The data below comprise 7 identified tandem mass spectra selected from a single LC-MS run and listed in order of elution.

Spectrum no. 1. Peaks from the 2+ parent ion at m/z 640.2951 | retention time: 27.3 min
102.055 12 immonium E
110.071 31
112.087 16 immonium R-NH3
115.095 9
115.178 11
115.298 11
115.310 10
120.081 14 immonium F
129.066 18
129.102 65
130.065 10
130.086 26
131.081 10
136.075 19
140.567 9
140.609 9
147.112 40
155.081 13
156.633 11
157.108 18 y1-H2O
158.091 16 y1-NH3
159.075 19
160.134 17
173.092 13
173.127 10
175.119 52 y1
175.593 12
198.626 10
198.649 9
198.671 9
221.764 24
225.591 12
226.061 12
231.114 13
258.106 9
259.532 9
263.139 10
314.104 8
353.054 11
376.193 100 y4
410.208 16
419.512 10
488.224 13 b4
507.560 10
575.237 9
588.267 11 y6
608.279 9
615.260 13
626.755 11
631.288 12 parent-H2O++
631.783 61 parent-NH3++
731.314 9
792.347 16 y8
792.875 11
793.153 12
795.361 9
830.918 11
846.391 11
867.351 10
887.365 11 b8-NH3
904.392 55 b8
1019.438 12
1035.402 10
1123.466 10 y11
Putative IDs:
1) RMAEFGPDSGGR (highly likely, 90%)
Precursor error: -1.5 ppm; Stretches of unproven order: M2-E4, F5-G6, P7-D8, S9-G11

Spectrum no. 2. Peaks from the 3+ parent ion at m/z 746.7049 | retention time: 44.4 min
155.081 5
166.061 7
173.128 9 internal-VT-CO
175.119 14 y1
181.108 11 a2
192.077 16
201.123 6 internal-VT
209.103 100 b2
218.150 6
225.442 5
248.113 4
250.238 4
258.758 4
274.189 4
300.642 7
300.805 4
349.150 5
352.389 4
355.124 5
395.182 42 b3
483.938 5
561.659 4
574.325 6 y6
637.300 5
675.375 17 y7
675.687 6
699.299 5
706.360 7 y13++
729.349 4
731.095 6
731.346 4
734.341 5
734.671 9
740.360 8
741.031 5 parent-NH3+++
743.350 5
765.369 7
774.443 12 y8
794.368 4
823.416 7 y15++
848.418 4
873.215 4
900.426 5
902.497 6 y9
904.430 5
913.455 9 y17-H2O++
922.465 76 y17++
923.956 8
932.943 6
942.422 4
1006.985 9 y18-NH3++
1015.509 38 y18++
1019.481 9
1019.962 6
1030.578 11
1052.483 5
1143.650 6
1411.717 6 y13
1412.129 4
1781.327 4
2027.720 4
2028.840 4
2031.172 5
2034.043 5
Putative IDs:
1) AHWPTSFHEDKQVTSALAGR (highly likely, 90%)
Precursor error: -2.2 ppm; Stretches of unproven order: A1-H2, P4-T5, S6-F7, H8-K11, S15-G19

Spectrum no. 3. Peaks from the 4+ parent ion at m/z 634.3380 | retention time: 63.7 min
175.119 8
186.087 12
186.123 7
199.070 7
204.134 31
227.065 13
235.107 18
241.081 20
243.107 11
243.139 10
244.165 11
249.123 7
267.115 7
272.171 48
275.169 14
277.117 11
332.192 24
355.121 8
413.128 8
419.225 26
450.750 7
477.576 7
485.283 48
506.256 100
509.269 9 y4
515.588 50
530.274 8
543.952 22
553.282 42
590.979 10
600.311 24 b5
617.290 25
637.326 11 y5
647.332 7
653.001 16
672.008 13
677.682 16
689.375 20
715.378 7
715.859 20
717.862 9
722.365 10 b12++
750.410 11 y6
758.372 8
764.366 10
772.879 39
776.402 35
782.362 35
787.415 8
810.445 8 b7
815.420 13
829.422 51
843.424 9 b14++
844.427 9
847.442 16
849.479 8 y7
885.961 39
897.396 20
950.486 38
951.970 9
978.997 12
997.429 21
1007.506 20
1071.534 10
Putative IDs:
1) NRETVPIKDNFELEVLQAQYK (highly likely, 90%)
Precursor error: +2.1 ppm; Stretches of unproven order: N1-V5, P6-I7, K8-E12, L13-E14, A18-K21
Further peaks fit a co-eluting peptide: MRLEKEIETYHNLLEGGQEDFESSGAGK (5+, m/z 634.30): y2 at 204.134 | y3 at 275.169 | y4 at 332.192 | y5 at 419.225 | y6 at 506.256 | b4 at 530.274 | y8 at 782.362 | b6 at 787.415 | y9 at 897.396

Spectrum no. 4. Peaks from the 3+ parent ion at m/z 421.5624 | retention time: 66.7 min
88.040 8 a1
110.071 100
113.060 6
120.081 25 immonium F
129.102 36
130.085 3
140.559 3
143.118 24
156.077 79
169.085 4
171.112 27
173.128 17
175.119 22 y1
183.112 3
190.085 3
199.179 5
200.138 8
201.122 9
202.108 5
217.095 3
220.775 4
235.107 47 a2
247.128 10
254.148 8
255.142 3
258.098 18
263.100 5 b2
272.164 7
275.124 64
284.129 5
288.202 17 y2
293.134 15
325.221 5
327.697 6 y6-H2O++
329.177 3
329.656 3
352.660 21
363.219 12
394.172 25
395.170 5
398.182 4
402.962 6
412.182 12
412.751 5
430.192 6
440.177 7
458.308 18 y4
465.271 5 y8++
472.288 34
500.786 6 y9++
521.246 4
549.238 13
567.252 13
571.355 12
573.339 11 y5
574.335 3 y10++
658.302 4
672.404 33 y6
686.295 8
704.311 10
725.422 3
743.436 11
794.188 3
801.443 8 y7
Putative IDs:
1) DFAKEVDGLLR (almost certain, 99%)
Precursor error: -1.0 ppm; Stretches of unproven order: G8-L9

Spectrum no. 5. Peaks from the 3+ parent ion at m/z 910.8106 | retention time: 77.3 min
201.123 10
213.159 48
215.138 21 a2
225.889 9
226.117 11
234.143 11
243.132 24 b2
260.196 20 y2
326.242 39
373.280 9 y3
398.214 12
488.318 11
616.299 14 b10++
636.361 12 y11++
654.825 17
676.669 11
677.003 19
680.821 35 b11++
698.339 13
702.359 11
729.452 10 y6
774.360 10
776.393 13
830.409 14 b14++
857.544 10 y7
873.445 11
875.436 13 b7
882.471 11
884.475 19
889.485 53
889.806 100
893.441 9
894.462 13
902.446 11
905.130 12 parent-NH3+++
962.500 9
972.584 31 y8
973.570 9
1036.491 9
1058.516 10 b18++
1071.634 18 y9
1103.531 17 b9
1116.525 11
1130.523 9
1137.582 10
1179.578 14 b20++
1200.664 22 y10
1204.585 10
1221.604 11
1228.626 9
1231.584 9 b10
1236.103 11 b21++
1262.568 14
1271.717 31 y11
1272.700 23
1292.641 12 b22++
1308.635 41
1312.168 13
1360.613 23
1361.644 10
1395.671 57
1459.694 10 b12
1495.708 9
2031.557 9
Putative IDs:
1) LEEM(ox)VTRLDQEVAEVDKNIELLK (almost certain, 99%)
Precursor error: -2.1 ppm; Stretches of unproven order: L1-E2, E3-R7, L8-D9, I19-E20

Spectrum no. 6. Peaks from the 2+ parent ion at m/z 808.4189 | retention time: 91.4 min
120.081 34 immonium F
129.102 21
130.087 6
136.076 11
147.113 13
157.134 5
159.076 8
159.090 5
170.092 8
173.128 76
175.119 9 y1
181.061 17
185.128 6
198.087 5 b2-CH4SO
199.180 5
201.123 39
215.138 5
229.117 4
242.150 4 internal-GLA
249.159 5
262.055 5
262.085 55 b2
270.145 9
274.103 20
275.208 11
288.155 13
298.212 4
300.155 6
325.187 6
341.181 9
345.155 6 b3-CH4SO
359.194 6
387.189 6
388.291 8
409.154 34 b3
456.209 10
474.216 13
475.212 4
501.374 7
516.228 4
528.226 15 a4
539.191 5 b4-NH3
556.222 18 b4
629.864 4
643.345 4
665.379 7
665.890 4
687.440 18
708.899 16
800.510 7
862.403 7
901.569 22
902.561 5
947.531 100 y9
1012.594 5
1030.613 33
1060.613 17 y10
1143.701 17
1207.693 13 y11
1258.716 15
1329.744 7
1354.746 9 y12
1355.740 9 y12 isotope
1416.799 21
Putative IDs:
1) NM(ox)FFIPSGLAVFTR (highly likely, 90%)
Precursor error: +0.3 ppm; Stretches of unproven order: N1-M2, P6-T13

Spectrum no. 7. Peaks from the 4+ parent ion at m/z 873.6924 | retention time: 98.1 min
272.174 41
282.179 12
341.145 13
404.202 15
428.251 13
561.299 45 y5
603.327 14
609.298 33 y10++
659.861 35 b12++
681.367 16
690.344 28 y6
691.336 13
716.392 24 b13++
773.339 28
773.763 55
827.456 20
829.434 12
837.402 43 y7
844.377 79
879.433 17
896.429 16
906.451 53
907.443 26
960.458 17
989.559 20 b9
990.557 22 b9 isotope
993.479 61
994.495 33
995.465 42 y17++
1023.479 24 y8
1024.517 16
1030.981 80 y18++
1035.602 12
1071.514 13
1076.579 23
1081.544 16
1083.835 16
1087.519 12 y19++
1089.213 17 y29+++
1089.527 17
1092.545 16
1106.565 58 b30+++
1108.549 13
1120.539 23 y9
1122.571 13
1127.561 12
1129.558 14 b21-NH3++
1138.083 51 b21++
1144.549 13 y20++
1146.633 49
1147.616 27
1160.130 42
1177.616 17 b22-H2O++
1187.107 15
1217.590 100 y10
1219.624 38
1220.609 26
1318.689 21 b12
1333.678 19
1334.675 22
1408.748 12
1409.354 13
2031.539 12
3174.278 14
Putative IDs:
1) LLADLLHNVSQNIAAETRAEDPPWFEGLESR (highly likely, 90%)
Precursor error: -2.2 ppm; Stretches of unproven order: A3-V9, S10-Q11, A15-D21, G27-S30

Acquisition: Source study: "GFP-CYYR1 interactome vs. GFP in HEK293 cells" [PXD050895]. Sample organism: Homo sapiens. Sample details: strain: HEK293; material: cell lysate; extract: GFP-Trap affinity pull-down. Cleavage enzyme: trypsin. Instrument: Q Exactive HF-X, HCD.